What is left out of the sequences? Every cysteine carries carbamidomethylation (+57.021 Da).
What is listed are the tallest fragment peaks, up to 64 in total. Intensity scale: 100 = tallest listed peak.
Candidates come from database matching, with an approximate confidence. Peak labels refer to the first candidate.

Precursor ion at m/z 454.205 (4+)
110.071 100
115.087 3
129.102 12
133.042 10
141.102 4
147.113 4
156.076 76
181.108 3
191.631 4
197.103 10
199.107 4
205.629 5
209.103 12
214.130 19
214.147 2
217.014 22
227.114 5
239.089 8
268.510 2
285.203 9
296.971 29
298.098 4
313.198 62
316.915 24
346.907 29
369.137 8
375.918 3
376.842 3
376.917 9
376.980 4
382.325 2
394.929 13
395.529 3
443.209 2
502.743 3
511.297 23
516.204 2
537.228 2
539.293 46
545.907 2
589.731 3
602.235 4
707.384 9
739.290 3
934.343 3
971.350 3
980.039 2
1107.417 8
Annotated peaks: {"y1": 156.076, "y2": 227.114, "y5": 602.235, "y6": 739.290, "y9": 1107.417, "y10^2+": 589.731, "b2": 214.130, "b3": 313.198, "b4^2+": 205.629, "b5": 539.293, "b7": 707.384, "b9^2+": 502.743, "y2-H2O": 209.103, "b2-NH3": 197.103, "a3": 285.203, "a5": 511.297, "internal-HC": 298.098, "internal-AHC": 369.137, "immonium H": 110.071, "immonium C(cam)": 133.042}
Candidates, best first: {"GRVPEPAHCAHCNTAH": 0.99}
Modified residues: only the fixed ones; Chemical formula: C73H112N28O23S2; Calculated mass: 1812.7897 Da; Bonds covered: 11 of 15; From protein: DNA replication licensing factor MCM4 (LOC118266401, A0A9R0DQ08); Position in protein: 317-332; Cleavage: one end was not made by the enzyme; Order not fixed by the main ion series: G1-R2, H8-C9, C12-T14

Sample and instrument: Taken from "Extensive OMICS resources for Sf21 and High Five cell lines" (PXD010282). Organisms in this study: Spodoptera frugiperda and Trichoplusia ni. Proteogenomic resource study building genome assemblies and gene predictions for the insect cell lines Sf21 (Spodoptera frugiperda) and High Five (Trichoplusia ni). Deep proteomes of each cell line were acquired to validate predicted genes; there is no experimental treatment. Experimental condition: strain: Sf21; material: cells; extract: tryptic peptides, high pH reversed-phase prefractionated; method: MaxQuant Andromeda peak list, HCD FTMS. Protein digestion was performed with trypsin. The peak lists were processed by MaxQuant, which moves fragments of known charge to their 1+ m/z.